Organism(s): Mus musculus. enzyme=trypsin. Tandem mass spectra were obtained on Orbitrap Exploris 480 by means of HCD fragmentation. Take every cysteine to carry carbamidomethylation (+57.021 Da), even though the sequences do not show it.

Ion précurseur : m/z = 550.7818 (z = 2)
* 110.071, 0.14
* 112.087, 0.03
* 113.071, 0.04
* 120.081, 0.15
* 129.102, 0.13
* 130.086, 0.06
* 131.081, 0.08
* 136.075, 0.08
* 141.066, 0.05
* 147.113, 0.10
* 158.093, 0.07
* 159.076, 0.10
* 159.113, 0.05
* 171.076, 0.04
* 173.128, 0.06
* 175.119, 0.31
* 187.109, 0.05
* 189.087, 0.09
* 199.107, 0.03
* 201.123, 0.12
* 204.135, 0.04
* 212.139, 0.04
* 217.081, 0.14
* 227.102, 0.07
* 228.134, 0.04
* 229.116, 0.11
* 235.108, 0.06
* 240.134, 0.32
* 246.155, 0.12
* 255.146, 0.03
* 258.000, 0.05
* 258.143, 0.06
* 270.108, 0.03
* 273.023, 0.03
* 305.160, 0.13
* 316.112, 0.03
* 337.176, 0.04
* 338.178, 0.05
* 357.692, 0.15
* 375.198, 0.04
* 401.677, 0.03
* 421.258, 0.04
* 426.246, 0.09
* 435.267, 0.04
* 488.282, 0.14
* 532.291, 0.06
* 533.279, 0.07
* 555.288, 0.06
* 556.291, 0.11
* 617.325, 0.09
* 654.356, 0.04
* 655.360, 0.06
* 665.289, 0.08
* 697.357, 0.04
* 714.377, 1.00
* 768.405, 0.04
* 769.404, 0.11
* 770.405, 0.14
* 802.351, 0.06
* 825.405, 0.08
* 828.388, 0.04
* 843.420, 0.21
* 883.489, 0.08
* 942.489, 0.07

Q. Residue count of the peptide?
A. It has 10 residues.

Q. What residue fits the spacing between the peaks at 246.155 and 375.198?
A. Difference 129.043, in line with glutamate (E) (residue mass 129.043).

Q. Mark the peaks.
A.
immonium R-NH3	112.087
a2	131.081
b2-H2O	141.066
y1-NH3	158.093
b2	159.076
int. TV-CO	173.128
y1	175.119
int. EP-CO	199.107
int. TV	201.123
int. EP	227.102
int. VE	229.116
b3-H2O	240.134
y2	246.155
b3	258.143
y6++	357.692
y3	375.198
y4	488.282
y5	617.325
y6-NH3	697.357
y6	714.377
y7-H2O	825.405
y7	843.420
y8	942.489

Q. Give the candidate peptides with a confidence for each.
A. GTVEPQ[+0.9840]LEAR (0.99)

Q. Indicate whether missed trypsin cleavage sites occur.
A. None were missed.

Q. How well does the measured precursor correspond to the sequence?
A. The mass error is -1.7 ppm, as the calculated m/z is 550.7828.

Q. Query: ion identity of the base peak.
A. The ion at m/z 714.377 is y6, corresponding to the last 6 residues (PQLEAR), charge 1+.